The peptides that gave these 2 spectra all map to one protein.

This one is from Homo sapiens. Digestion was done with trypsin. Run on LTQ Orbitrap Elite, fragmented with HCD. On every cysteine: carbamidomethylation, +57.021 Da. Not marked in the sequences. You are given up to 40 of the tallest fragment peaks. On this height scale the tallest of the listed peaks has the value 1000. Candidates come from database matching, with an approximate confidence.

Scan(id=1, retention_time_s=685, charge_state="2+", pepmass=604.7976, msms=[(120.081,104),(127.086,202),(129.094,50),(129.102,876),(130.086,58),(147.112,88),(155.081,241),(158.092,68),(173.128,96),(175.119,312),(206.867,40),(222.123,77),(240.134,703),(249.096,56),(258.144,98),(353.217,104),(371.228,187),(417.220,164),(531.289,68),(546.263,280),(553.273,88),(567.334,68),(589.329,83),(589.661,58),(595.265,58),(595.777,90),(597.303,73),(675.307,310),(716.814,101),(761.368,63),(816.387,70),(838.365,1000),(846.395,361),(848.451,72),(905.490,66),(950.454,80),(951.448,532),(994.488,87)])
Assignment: EKIYEEQNR (prob. 0.99)
Peak annotations: y6 = 838.365; b2-H2O = 240.134; y7 = 951.448; y1 = 175.119; y5 = 675.307; y4 = 546.263; b3 = 371.228; y3 = 417.220; b3-H2O = 353.217; b2 = 258.144; y1-NH3 = 158.092

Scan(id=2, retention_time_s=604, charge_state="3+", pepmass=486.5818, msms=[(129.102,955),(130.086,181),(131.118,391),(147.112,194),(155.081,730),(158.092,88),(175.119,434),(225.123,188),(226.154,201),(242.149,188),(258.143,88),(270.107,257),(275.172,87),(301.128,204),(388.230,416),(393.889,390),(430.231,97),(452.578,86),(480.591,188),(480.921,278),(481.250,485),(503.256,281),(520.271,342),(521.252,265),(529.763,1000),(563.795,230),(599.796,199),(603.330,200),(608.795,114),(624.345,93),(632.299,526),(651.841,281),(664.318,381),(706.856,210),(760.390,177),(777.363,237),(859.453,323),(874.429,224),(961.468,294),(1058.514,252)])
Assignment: LQGTPSNKEDAAAR (prob. 0.99)
Peak annotations: y10++ = 529.763; y6 = 632.299; y1 = 175.119; y4 = 388.230; y13-NH3++ = 664.318; y9 = 961.468; y5 = 503.256; y10-NH3++ = 521.252; y10 = 1058.514; y8 = 874.429; y12-H2O++ = 599.796; b2-NH3 = 225.123; b2 = 242.149; y7 = 760.390; y12++ = 608.795; y1-NH3 = 158.092; internal-KE = 258.143

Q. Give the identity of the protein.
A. Histone-lysine N-methyltransferase 2D (KMT2D, O14686).